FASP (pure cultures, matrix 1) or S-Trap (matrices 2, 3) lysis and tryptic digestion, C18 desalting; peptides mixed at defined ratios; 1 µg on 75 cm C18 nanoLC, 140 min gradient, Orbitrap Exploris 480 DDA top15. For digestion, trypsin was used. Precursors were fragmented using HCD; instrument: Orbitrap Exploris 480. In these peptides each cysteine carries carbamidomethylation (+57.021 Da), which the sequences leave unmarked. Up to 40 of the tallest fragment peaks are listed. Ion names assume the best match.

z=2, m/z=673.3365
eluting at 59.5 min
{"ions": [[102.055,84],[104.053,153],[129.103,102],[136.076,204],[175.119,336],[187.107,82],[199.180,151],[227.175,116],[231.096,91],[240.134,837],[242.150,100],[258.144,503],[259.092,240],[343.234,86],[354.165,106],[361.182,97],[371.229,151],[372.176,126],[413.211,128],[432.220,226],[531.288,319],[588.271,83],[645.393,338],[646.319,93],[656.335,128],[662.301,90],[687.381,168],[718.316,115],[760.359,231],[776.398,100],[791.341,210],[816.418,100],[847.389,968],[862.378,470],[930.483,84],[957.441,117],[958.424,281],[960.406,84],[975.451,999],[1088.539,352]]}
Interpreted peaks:
175.119 y1
199.180 internal LL-CO
227.175 internal LL
240.134 b3-H2O
242.150 internal LQ
258.144 b3
343.234 a4
361.182 y3
371.229 b4
432.220 y4
531.288 y5
646.319 y6
760.359 y7
847.389 y8
957.441 y9-H2O
958.424 y9-NH3
975.451 y9
1088.539 y10
Rank 1: GSLLQSNDVAADR (confidence 0.99)
Modifications: none
Molecular formula: C54H92N18O22
Error: -3.6 ppm
Stretches of unproven order: G1-L3, A11-D12
Probably co-isolated: EELLAEEEGEAK (2+, m/z 673.82): b2 259.092, b3 372.176, y6 662.301, y7 791.341, y8 862.378